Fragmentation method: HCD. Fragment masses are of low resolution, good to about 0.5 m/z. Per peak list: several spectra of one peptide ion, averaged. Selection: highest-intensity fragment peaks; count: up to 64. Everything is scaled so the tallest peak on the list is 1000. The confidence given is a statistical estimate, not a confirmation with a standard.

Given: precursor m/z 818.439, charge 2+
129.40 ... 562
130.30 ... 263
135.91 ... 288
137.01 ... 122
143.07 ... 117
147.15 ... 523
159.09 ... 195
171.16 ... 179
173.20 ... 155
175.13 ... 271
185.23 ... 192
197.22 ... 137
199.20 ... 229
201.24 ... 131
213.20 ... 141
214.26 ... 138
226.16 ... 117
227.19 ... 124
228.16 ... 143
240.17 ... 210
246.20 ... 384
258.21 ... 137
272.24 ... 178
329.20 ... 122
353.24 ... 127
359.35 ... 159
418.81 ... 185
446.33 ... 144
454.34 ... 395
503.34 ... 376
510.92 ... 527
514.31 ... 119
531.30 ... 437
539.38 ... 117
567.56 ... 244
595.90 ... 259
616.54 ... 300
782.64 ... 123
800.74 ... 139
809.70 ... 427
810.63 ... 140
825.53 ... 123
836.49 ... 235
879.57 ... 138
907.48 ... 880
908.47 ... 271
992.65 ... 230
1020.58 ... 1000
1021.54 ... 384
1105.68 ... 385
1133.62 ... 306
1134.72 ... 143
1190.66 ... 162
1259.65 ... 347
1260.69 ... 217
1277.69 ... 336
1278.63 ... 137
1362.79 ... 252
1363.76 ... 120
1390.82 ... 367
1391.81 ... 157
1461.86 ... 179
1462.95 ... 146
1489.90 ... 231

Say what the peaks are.
147.15: y1
228.16: y2-H2O
246.20: y2
272.24: b2
329.20: b3
359.35: y3
418.81: b8²⁺
446.33: y4
454.34: b9²⁺
503.34: y5
510.92: b10²⁺
514.31: b5-NH3
531.30: b5
567.56: b11²⁺
595.90: b12²⁺
616.54: y6
800.74: y8
809.70: precursor-H2O²⁺
836.49: b8
907.48: b9
908.47: b9 isotope
1020.58: b10
1021.54: b10 isotope
1105.68: y11
1133.62: b11
1134.72: b11 isotope
1190.66: b12
1259.65: b13-H2O
1277.69: b13
1278.63: b13 isotope
1362.79: a14
1390.82: b14
1391.81: b14 isotope
1461.86: y15-H2O or a15
1489.90: b15

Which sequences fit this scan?
RDGSDFSAAIIGSLVK
P(correct): 99%
Competing matches: none close

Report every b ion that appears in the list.
b2, b3, b5, b8, b9, b10, b11, b12, b13, b14 and b15.